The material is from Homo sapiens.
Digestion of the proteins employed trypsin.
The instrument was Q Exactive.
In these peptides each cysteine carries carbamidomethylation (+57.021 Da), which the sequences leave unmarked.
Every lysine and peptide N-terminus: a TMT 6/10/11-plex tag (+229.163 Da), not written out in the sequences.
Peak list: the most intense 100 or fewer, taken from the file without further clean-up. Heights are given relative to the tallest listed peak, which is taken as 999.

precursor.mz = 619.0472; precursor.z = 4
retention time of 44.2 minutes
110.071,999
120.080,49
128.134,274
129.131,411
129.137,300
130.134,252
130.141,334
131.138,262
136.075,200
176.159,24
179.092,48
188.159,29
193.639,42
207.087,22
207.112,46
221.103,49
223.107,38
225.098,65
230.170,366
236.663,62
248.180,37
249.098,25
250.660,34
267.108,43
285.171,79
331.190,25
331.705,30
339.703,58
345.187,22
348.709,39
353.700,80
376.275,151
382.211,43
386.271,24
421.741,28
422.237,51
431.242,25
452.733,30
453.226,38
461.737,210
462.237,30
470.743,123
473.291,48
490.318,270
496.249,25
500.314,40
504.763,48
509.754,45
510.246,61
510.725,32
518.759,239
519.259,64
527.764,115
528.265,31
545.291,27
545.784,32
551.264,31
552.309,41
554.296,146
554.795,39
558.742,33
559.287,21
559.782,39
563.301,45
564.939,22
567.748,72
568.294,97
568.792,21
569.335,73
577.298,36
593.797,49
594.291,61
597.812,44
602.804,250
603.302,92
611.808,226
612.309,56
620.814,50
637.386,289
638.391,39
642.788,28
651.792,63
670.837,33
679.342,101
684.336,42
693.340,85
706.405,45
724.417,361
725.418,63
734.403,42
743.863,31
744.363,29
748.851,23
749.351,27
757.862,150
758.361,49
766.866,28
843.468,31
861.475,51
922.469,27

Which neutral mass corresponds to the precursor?
The neutral mass is 2472.160 Da, from (m/z − 1.00728) × 4.

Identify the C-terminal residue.
Residue: lysine (K).

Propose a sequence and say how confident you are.
RNS[+79.9663]HTDNVSYEHSFNK, very strong, 99%

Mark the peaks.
{"376.275": "y1 +K", "490.318": "y2 +N", "637.386": "y3 +F", "724.417": "y4 +S", "861.475": "y5 +H", "431.242": "y5^2", "577.298": "y7^2 +YE", "620.814": "y8^2 +S", "386.271": "b1 +R", "193.639": "b1^2", "500.314": "b2 +N", "250.660": "b2^2", "510.725": "b6^2", "567.748": "b7^2 +N", "473.291": "y2-NH3", "706.405": "y4-H2O", "843.468": "y5-H2O", "422.237": "y5-H2O^2", "569.335": "b3-H3PO4", "285.171": "b3-H3PO4^2", "353.700": "b4-H3PO4^2", "922.469": "b6-H3PO4", "461.737": "b6-H3PO4^2", "518.759": "b7-H3PO4^2", "558.742": "b7-H2O^2", "568.294": "b8-H3PO4^2", "611.808": "b9-H3PO4^2", "651.792": "b9-H2O^2", "693.340": "b10-H3PO4^2", "757.862": "b11-H3PO4^2", "207.087": "internal HS-H2O", "225.098": "internal HS", "249.098": "internal EH-H2O", "267.108": "internal EH", "110.071": "H immonium", "120.080": "F immonium", "136.075": "Y immonium", "230.170": "whole tag", "128.134": "reporter", "129.131": "reporter", "129.137": "reporter", "130.134": "reporter", "130.141": "reporter", "131.138": "reporter", "462.237": "b6-H3PO4^2 13C", "519.259": "b7-H3PO4^2 13C", "568.792": "b8-H3PO4^2 13C", "612.309": "b9-H3PO4^2 13C", "638.391": "y3 13C", "725.418": "y4 13C", "758.361": "b11-H3PO4^2 13C"}

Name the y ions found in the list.
y1, y2, y3, y4, y5, y7 and y8.